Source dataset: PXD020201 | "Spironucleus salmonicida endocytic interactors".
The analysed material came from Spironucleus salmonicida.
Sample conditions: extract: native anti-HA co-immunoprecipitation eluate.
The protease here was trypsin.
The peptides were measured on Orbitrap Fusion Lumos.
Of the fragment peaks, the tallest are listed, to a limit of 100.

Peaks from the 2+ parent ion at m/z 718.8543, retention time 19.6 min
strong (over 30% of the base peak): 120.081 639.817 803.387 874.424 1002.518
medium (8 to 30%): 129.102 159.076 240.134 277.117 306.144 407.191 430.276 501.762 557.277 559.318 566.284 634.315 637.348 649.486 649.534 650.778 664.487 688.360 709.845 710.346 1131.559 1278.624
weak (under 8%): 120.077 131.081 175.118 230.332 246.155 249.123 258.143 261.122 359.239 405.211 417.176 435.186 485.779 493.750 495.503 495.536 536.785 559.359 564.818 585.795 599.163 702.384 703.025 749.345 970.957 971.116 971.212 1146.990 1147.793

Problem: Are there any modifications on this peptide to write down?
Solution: The answer is no.

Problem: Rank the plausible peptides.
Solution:
* SAFEKADEEALAR - 0.99

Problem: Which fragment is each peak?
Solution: 120.08 imm F | 131.08 a2 | 159.08 b2 | 175.12 y1 | 240.13 EK-H2O internal | 246.16 y2 | 249.12 FE-CO internal | 258.14 EK internal | 277.12 FE internal | 306.14 b3 | 359.24 y3 | 405.21 FEK internal | 407.19 a4 | 417.18 b4-H2O | 430.28 y4 | 435.19 b4 | 501.76 y9(2+) | 557.28 y10-H2O(2+) | 559.32 y5 | 566.28 y10(2+) | 634.32 b6 | 639.82 y11(2+) | 688.36 y6 | 709.85 precursor-H2O(2+) | 710.35 precursor-NH3(2+) | 749.35 b7 | 803.39 y7 | 874.42 y8 | 1002.52 y9 | 1131.56 y10 | 1278.62 y11

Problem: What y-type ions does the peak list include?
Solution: y1, y2, y3, y4, y5, y6, y7, y8, y9, y10 and y11.